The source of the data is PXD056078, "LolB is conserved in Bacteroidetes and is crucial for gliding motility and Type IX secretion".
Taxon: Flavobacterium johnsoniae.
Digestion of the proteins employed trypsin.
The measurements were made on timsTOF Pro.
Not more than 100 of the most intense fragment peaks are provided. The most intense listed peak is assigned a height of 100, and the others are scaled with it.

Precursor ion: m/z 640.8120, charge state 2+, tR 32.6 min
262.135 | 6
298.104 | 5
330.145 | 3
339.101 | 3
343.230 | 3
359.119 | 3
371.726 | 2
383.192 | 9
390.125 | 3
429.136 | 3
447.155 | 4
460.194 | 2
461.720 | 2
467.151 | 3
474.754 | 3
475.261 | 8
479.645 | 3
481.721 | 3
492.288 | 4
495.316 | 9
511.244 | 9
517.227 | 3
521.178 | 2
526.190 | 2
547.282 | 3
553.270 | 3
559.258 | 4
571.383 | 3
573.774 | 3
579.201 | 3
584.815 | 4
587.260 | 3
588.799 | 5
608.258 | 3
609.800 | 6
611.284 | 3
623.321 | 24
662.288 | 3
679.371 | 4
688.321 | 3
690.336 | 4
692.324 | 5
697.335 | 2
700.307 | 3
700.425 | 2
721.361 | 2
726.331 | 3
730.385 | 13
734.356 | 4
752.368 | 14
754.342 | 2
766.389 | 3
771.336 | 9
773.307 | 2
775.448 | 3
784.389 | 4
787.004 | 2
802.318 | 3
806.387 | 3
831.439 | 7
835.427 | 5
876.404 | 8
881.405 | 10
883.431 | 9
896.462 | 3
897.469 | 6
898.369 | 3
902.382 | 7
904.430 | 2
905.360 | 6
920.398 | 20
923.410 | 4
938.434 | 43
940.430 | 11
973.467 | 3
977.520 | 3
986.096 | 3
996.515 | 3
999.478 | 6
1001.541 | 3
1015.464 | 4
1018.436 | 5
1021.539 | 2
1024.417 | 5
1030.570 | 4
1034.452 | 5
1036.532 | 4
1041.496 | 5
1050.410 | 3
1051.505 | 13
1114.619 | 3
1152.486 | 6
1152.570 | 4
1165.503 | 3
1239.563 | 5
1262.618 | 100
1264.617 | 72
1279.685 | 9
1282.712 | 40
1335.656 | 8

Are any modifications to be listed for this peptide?
No modifications to list.

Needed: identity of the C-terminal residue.
Lysine, written K.

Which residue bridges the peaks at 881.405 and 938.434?
The two peaks differ by 57.029; this matches glycine (G), residue mass 57.021.

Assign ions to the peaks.
y(4) (492.288), y(5) (623.321), y(6) (752.368), y(7) (881.405), y(8) (938.434), y(9) (1051.505), y(10) (1152.570), b(8) (920.398), y(3)-H2O (343.230), y(4)-NH3 (475.261), y(6)-H2O (734.356), b(4)-NH3 (383.192), b(5)-H2O (511.244), b(7)-H2O (771.336), b(8)-H2O (902.382), b(9)-H2O (1015.464), internal GEEM (447.155), internal EEMM (521.178)

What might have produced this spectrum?
QTLGEEMMITK
Match confidence: almost certain, 99%
Other candidates: none

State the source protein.
Two component transcriptional regulator, LuxR family (SAMN05444388_102156, A0A1M5ILD6), residues 151 to 161.

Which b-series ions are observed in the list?
b8.

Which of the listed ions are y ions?
y4, y5, y6, y7, y8, y9 and y10.